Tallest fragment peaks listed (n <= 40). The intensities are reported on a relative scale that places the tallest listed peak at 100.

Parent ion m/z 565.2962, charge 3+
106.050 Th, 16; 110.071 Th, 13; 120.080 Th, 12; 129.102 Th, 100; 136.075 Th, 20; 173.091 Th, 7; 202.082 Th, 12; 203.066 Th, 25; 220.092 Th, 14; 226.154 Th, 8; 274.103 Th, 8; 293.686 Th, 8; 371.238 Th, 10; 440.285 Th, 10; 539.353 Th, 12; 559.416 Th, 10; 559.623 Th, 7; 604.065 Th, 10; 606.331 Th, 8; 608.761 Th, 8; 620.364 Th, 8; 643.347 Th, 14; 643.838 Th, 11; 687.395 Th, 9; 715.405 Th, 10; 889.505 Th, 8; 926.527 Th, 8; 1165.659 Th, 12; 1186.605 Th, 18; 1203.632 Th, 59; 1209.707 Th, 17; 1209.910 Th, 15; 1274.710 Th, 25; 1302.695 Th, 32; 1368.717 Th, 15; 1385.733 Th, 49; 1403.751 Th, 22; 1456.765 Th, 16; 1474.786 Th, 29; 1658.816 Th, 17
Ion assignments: 106.050 y1+ +S; 220.092 y2+ +N; 440.285 b4+; 539.353 b5+ +V; 926.527 b9+; 1203.632 b11+ +YN; 1302.695 b12+ +V; 1403.751 b13+ +T; 1474.786 b14+ +A; 202.082 y2-H2O+; 203.066 y2-NH3+; 274.103 y3-NH3+; 1186.605 b11-NH3+; 643.347 b12-NH3++; 1385.733 b13-H2O+; 1456.765 b14-H2O+; 1274.710 a12+; 559.623 p-NH3+++; 173.091 int(TA); 226.154 int(PK); 136.075 Y immonium
Possible peptides:
#1 TPKIVSGKDYNVTANS [0.99]
Monoisotopic mass: 1692.8683 Da; Precursor error: -0.9 ppm; Explained intensity: 58%; Cleavages seen: 8 of 15; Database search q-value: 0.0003; Precursor neutral mass: 1692.867 Da; Stretches of unproven order: T1-I4, S6-D9, Y10-N11

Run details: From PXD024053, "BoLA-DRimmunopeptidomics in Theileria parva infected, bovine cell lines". Sample source (organism): Bos taurus. Note that the peptides were measured with no protease digestion.